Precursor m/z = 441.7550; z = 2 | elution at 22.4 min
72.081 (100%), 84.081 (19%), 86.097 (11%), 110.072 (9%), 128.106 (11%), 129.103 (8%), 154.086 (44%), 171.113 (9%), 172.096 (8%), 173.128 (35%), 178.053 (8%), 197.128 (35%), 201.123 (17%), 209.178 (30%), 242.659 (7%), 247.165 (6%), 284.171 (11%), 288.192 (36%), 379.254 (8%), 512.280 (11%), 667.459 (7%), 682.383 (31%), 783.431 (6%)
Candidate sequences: {"VTGIVEHK": "99%"}
Elemental formula: C39H67N11O12 | Theoretical neutral mass: 881.4971 Da | Precursor error: -1.8 ppm | Bond coverage: 4 of 7 | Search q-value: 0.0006 | Protein's organism: Amycolatopsis mediterranei | Order taken from the database: G3-I4, V5-E6, H7-K8
Ion assignments: 72.081 (imm V), 84.081 (imm K-NH3), 86.097 (imm L/I), 110.072 (imm H), 129.103 (y1-H2O), 171.113 (internal GI), 173.128 (a2), 201.123 (b2), 284.171 (y2), 512.280 (y4), 682.383 (y6), 783.431 (y7)

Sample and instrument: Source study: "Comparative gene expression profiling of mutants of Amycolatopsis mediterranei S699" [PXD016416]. Material from Amycolatopsis mediterranei S699 was analysed. Experimental condition: material: cells. Proteins were subjected to digestion with trypsin. Recorded on Q Exactive.